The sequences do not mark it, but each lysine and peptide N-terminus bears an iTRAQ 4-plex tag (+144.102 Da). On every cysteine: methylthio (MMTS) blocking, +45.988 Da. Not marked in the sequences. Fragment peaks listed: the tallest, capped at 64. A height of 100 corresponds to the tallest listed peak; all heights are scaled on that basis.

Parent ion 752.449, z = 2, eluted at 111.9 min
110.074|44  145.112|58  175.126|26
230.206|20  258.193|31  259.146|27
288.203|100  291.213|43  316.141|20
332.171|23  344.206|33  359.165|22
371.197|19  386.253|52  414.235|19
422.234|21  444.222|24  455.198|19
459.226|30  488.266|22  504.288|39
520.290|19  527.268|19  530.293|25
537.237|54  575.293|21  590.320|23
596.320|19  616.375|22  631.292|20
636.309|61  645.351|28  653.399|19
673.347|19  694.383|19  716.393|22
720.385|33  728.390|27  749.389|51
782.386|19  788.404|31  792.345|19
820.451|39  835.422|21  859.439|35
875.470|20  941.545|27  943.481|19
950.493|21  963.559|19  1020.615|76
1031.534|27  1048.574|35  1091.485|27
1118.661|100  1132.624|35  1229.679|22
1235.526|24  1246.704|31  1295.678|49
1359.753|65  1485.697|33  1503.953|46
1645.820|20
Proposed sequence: LQPLGVHLVDLR
Assignment confidence: 90%
Could also be: none
PTMs: only the fixed ones | Formula: C66[13C]3H118N19[15N]O17 | Monoisotopic mass: 1502.9055 Da | Cleavages seen: 4 of 11 | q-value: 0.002 | Precursor neutral mass: 1502.883 Da | Residues the ladder does not order: P3-G5, V6-D10, L11-R12
Marked peaks: 288.20 [y_2], 1118.66 [y_10], 1246.70 [y_11], 258.19 [b_1], 386.25 [b_2], 653.40 [b_5], 1229.68 [y_11-NH3], 110.07 [H immonium]

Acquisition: Organism: Acidithiobacillus ferrooxidans ATCC 53993. The sample: strain: ATCC 53993; material: cells; itraq mix: control (114), adapted to 100 mM CdSO4 (115), 60 min shock in 75 mM CdSO4 (116). Proteolysis: trypsin. The instrument in this experiment was TripleTOF 5600.